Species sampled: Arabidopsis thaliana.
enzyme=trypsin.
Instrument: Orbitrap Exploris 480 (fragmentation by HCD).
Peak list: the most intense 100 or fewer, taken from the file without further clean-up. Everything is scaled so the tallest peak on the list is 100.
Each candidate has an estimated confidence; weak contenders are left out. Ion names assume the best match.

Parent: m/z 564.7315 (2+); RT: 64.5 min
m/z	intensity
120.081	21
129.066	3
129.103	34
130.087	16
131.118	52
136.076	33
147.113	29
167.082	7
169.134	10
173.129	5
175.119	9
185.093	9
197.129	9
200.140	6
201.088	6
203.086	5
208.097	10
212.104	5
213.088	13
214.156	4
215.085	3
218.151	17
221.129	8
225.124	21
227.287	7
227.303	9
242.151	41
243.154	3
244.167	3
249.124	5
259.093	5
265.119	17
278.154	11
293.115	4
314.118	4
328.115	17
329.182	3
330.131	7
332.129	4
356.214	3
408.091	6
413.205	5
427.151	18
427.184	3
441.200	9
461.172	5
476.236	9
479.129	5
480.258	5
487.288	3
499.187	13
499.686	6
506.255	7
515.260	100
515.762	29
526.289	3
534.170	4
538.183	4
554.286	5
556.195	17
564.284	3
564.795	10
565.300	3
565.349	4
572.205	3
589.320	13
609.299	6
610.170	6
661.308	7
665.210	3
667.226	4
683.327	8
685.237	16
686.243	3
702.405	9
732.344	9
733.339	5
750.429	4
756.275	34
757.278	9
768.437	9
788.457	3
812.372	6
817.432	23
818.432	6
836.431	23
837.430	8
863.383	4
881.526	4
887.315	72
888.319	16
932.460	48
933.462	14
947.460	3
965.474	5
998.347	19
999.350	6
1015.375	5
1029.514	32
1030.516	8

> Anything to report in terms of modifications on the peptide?
Yes. To be listed: methylthio (MMTS) blocking on C7.

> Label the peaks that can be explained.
[(147.11, "y1"), (278.15, "y2"), (427.15, "y3"), (556.20, "y4"), (685.24, "y5"), (756.28, "y6"), (887.32, "y7"), (1015.38, "y8"), (242.15, "b2"), (129.10, "y1-H2O"), (130.09, "y1-NH3"), (538.18, "y4-H2O"), (667.23, "y5-H2O"), (998.35, "y8-NH3"), (499.19, "y8-H2O²⁺"), (225.12, "b2-NH3"), (214.16, "a2"), (314.12, "int(MAE-H2O)"), (330.13, "int(AEE)"), (332.13, "int(MAE)"), (408.09, "int(EEC(mmts))"), (461.17, "int(MAEE)"), (479.13, "int(AEEC(mmts))"), (243.15, "b2+i"), (499.69, "y8-H2O²⁺+i"), (686.24, "y5+i"), (757.28, "y6+i"), (888.32, "y7+i"), (999.35, "y8-NH3+i")]

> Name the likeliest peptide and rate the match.
LQMAEEC(mmts)MK - very strong, 99%

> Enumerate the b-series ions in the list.
b2.